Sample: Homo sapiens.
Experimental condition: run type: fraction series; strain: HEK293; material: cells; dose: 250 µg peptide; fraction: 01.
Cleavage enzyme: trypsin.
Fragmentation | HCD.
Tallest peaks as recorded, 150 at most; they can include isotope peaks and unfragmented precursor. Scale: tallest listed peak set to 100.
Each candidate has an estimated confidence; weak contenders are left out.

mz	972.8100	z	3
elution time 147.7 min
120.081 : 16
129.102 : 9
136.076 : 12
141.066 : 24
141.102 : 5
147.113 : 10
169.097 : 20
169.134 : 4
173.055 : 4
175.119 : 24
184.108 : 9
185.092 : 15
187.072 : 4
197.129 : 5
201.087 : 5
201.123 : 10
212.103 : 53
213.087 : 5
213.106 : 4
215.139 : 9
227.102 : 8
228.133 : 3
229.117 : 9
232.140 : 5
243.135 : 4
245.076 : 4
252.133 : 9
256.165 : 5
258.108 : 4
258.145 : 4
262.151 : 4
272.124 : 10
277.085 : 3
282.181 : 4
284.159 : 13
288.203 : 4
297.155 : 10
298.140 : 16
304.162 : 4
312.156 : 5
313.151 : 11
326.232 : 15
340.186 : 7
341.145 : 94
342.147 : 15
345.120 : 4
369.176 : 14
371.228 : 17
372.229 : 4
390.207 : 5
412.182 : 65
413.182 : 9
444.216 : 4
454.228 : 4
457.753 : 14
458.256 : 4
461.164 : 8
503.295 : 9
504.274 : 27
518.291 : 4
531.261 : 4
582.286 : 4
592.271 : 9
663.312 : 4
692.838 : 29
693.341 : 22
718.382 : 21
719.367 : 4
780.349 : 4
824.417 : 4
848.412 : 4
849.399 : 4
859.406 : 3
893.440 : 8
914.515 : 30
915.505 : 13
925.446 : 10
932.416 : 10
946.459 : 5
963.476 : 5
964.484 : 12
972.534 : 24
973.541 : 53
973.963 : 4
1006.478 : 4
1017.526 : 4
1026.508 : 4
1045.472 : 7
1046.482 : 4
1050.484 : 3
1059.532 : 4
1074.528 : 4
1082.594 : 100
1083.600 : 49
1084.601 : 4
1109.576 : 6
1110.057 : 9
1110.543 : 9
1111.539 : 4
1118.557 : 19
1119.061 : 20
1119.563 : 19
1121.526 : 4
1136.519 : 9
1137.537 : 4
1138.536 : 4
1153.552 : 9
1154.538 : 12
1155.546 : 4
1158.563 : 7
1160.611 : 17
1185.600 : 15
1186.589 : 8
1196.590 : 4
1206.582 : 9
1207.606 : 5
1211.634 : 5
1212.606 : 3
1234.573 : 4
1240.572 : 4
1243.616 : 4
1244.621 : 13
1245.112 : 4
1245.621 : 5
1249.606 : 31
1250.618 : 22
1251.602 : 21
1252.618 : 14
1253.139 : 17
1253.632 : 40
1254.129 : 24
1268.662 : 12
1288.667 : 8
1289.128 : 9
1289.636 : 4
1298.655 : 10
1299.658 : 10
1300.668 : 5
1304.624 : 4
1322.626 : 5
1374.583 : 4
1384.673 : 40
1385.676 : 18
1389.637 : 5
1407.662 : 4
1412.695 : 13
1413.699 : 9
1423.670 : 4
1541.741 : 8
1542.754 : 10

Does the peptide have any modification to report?
Yes, carbamylation on the N-terminus.

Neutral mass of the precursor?
First m/z − 1.00728, then × 3: 2915.408 Da.

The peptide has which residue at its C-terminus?
Arginine (R).

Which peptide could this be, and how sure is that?
1. (carb)-PAEAPTAPSPAQTLENSEPAPVSQLQSR: 99%

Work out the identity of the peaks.
1082.59 -> y10; 341.15 -> b3; 412.18 -> b4; 212.10 -> b2; 1083.60 -> y10 13C; 1253.63 -> y24++ 13C; 914.52 -> y8; 1254.13 -> y24++ 13C2; 141.07 -> b1; 175.12 -> y1; 718.38 -> y6; 1119.06 -> y21++ 13C; 169.10 -> internal AP; 1118.56 -> y21++; 1119.56 -> y21++ 13C2; 1253.14 -> y24++; 298.14 -> internal EAP; 342.15 -> b3 13C; 185.09 -> internal PS; 369.18 -> internal AEAP; 457.75 -> y8++; 1244.62 -> y24-NH3++; 284.16 -> internal PVS; 1412.70 -> y13; 313.15 -> a3; 272.12 -> internal AEA; 297.16 -> internal PAQ; 1298.66 -> y12; 1542.75 -> y14 13C; 1299.66 -> y12 13C; 184.11 -> a2; 413.18 -> b4 13C; 215.14 -> internal TL; 1413.70 -> y13 13C; 1110.06 -> y21-NH3++; 503.30 -> y4; 592.27 -> b6-H2O; 227.10 -> internal EP; 1541.74 -> y14; 1288.67 -> y25++; 1109.58 -> y21-H2O++; 141.10 -> internal AP-CO; 1211.63 -> y11; 390.21 -> y3; 201.09 -> internal AE; 1300.67 -> y12 13C2; 197.13 -> internal PV; 169.13 -> internal PV-CO; 663.31 -> b7-H2O; 262.15 -> y2; 243.14 -> internal LE; 213.11 -> b2 13C; 1026.51 -> y19++; 1084.60 -> y10 13C2; 582.29 -> internal PSPAQT; 454.23 -> internal PTAPS; 1017.53 -> y19-H2O++; 458.26 -> y8++ 13C

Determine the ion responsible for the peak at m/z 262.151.
m/z 262.151: y2, the last 2 residues (SR), charge 1+.

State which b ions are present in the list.
b1, b2, b3 and b4.

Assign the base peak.
m/z 1082.594 is assigned as y10, that is, the last 10 residues (PAPVSQLQSR), charge 1+.

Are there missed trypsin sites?
Zero.